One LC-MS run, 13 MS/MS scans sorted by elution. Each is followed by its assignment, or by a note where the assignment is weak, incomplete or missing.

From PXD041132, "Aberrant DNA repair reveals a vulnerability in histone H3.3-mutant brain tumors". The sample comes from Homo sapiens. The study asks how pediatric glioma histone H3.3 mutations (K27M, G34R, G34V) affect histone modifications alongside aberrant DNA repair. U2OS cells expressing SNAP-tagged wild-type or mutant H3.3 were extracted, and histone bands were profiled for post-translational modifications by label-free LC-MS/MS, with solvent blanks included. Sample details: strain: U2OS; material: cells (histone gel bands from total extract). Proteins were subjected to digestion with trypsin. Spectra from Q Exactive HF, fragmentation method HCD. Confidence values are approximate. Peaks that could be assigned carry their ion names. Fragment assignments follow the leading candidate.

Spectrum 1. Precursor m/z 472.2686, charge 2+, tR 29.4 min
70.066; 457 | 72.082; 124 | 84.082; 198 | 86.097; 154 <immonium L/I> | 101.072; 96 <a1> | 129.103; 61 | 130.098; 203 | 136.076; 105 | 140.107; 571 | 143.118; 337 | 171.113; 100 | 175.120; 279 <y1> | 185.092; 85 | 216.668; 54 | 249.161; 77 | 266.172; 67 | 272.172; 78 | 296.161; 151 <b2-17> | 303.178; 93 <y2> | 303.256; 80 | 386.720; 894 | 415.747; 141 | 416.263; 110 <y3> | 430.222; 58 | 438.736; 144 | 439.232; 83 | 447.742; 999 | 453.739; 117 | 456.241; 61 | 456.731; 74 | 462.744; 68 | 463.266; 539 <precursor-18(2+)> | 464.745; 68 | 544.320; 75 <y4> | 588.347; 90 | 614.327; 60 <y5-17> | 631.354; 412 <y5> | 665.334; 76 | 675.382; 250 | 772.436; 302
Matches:
* QK(prop)SQLQR - 85%
PTMs: propionylation on K2
Theoretical neutral mass: 942.5247 Da
Backbone bonds with an ion: 5 of 6

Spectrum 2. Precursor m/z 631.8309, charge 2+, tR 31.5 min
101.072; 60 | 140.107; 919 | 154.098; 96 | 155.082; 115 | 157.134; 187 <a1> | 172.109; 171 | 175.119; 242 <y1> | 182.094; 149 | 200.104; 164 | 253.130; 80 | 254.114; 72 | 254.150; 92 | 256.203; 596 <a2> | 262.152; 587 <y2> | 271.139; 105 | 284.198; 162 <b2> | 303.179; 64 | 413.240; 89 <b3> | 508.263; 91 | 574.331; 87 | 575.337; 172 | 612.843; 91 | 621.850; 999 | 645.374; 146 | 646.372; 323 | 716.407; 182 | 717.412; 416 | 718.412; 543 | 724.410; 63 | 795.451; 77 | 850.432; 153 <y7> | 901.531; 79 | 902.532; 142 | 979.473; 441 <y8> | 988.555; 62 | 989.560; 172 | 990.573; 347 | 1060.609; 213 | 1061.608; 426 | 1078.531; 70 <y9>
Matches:
* K(prop)VESTK(prop)TDSR - 85%
* (prop)-KVESTK(prop)TDSR - 5%
The site of the modification is ambiguous.
PTMs: propionylation on K1 and propionylation on K6
Theoretical neutral mass: 1261.6514 Da
Backbone bonds with an ion: 5 of 9

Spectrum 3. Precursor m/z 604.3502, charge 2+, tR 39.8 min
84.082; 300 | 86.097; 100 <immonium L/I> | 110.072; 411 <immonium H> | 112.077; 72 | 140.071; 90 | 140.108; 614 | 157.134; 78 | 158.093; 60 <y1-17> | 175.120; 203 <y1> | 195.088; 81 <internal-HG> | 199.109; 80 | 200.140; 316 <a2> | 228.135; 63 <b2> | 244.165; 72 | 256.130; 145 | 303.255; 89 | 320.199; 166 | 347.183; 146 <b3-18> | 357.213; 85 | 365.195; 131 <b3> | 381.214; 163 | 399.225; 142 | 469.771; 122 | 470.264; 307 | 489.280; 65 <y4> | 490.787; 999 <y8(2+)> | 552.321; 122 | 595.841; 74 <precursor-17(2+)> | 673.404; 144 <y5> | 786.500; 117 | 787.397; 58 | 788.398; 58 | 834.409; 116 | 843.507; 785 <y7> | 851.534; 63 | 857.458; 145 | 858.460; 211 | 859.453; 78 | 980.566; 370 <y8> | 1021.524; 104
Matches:
* NIHGLK(prop)VNTR - 90%
PTMs: propionylation on K6
Theoretical neutral mass: 1206.6833 Da
Backbone bonds with an ion: 5 of 9

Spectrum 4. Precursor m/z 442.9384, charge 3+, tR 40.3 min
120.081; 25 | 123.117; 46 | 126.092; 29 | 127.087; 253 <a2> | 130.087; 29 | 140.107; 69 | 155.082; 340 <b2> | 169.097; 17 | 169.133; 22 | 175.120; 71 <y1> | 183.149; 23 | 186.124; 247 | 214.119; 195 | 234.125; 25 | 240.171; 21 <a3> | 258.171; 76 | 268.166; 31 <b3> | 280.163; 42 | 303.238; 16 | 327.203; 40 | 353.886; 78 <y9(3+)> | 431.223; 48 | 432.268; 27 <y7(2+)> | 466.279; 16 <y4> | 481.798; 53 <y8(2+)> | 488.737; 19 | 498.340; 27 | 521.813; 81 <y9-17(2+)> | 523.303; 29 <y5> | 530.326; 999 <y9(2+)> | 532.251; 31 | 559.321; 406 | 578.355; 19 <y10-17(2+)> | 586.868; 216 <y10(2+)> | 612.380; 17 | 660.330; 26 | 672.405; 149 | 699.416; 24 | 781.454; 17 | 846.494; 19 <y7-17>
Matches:
* GPLPVK(prop)RGPPPR - 90%
PTMs: propionylation on K6
Theoretical neutral mass: 1325.7932 Da
Backbone bonds with an ion: 7 of 11

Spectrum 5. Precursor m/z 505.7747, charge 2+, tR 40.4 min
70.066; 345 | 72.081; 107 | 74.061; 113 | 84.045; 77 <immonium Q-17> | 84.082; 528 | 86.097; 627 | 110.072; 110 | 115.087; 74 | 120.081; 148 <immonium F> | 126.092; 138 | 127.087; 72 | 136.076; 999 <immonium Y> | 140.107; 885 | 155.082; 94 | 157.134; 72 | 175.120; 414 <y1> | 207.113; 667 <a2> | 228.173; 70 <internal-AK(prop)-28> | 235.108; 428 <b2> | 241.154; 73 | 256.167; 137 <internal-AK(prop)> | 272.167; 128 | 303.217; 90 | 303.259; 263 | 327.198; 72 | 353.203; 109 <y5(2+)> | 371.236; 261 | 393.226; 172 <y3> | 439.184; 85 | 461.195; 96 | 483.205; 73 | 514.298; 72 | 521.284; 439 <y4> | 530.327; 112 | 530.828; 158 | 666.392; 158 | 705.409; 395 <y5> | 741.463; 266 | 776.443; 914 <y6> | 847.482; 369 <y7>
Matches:
* YAAK(prop)QFAR - 90%
PTMs: propionylation on K4
Theoretical neutral mass: 1009.5345 Da
Backbone bonds with an ion: 6 of 7

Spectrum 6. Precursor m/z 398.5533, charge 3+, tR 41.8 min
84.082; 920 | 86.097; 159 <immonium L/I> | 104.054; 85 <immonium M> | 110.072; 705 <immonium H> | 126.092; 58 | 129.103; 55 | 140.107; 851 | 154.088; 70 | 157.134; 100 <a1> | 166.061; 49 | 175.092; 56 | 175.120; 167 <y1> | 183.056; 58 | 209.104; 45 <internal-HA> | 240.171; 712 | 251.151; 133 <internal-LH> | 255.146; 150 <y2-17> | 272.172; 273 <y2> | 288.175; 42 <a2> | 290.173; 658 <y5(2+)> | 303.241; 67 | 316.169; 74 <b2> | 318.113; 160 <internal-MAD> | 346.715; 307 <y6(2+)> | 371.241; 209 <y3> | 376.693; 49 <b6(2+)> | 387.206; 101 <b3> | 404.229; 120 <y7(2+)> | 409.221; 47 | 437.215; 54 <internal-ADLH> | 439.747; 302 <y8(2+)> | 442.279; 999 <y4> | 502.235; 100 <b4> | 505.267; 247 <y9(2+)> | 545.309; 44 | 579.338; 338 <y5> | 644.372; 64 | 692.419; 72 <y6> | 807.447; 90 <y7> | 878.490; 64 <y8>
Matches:
* K(prop)MADLHAVPR - 75%
* (prop)-KMADLHAVPR - 15%
The site of the modification is ambiguous.

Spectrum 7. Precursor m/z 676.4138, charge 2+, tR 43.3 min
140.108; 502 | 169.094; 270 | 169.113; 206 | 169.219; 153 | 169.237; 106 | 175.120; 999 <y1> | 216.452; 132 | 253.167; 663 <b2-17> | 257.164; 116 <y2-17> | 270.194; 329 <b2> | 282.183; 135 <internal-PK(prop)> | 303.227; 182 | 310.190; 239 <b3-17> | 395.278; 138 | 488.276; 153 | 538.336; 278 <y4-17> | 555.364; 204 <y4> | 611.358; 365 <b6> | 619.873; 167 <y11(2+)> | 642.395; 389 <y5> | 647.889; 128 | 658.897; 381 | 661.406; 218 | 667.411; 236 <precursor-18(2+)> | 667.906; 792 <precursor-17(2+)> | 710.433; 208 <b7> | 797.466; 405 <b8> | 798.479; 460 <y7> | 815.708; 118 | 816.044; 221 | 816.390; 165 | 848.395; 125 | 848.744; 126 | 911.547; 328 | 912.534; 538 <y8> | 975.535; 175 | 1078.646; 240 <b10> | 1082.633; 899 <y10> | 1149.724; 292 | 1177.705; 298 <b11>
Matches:
* IRGINGVSPK(prop)VR - 90%
PTMs: propionylation on K10
Theoretical neutral mass: 1350.8096 Da
Backbone bonds with an ion: 9 of 11

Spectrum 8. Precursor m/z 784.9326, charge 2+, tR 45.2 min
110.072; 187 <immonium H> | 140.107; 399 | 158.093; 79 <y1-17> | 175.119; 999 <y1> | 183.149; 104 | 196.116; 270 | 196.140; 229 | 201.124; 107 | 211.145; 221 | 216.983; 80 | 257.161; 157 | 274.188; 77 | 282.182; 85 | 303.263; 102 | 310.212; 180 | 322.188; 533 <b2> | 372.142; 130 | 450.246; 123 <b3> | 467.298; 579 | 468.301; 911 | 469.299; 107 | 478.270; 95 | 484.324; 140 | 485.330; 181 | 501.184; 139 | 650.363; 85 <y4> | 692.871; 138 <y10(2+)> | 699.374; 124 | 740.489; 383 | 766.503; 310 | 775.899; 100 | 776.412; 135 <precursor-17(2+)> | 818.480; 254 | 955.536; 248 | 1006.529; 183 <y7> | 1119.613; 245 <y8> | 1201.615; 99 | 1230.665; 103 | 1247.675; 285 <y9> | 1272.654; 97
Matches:
* K(prop)HQINIEK(prop)YQR - 90%
PTMs: propionylation on K1 and propionylation on K8
Theoretical neutral mass: 1567.8471 Da
Backbone bonds with an ion: 6 of 10

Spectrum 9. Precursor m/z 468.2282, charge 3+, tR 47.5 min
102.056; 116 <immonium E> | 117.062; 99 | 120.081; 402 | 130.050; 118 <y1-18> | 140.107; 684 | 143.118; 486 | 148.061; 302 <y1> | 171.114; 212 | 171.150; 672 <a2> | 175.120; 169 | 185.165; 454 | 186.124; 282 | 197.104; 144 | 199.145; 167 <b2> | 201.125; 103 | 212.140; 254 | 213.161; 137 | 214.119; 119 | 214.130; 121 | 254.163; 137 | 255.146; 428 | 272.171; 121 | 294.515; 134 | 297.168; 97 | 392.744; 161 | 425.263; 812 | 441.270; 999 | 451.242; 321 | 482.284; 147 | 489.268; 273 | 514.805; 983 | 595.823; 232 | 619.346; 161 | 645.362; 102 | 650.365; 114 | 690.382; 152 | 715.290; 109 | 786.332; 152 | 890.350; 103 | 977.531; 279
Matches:
* VVDLMAHM(ox)ASK(prop)E - 20%
* VVDLM(ox)AHMASK(prop)E - 15%
The site of the modification is ambiguous.

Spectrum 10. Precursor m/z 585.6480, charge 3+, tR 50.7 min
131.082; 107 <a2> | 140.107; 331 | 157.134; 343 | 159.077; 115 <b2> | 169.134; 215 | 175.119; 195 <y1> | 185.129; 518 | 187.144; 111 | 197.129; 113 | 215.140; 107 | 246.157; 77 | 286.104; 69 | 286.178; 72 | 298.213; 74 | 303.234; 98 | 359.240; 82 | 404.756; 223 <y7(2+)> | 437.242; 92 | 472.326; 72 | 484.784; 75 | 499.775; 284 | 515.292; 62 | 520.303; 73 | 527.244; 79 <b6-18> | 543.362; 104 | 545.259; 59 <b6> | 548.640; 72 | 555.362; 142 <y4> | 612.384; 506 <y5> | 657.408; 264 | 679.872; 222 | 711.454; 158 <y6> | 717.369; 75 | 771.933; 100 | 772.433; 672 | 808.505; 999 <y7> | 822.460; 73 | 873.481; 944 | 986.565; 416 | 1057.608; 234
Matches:
* SAADSISESVPVGPK(prop)VR - 40%

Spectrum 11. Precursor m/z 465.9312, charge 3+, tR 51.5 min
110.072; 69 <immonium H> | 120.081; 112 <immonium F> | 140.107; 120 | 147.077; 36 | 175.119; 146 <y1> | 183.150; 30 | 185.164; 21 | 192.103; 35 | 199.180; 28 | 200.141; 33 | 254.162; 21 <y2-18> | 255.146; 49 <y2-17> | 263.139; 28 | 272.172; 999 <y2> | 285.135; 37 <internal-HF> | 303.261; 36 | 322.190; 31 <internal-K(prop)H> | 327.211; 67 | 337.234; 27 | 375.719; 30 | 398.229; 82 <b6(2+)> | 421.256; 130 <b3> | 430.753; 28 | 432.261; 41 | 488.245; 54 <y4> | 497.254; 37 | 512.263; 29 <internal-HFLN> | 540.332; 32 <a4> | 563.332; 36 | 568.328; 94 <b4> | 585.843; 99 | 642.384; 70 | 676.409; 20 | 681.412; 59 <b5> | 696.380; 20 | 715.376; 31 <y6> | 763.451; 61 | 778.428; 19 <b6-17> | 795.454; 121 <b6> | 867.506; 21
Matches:
* VK(prop)HFLNITDPR - 85%
PTMs: propionylation on K2
Theoretical neutral mass: 1394.7670 Da
Backbone bonds with an ion: 7 of 10

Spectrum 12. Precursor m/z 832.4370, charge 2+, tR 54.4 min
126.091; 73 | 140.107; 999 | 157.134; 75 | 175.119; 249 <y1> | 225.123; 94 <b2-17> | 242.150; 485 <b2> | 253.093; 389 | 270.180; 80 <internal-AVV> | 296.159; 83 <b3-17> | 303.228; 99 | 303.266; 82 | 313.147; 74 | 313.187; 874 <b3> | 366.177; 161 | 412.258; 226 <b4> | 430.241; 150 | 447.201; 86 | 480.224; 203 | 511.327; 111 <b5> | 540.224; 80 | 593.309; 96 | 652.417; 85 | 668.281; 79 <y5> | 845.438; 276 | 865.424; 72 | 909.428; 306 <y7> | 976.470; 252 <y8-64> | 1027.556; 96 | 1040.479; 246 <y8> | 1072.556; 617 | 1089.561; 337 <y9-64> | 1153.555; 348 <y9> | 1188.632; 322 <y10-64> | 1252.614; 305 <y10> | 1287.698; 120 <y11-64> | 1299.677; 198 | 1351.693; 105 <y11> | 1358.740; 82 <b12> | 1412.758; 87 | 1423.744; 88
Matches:
* GK(prop)AVVLMGK(prop)NTM(ox)MR - 45%
* GK(prop)AVVLMGK(prop)NTMM(ox)R - 40%
The site of the modification is ambiguous.

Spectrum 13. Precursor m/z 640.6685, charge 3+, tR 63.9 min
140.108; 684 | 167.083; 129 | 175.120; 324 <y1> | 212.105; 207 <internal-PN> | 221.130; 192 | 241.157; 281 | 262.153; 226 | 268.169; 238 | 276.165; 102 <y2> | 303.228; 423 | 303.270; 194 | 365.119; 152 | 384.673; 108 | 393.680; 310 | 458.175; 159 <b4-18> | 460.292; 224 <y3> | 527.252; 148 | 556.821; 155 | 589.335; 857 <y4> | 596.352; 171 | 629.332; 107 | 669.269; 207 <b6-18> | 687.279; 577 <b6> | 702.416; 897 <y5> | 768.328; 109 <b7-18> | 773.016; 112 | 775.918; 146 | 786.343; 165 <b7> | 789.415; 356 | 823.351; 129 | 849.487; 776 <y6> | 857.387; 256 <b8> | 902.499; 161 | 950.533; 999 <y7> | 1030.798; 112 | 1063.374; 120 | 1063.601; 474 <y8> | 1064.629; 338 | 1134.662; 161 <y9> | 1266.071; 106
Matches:
* QMTDPNVALTFLEK(prop)TR - 90%
PTMs: propionylation on K14
Theoretical neutral mass: 1918.9822 Da
Backbone bonds with an ion: 10 of 15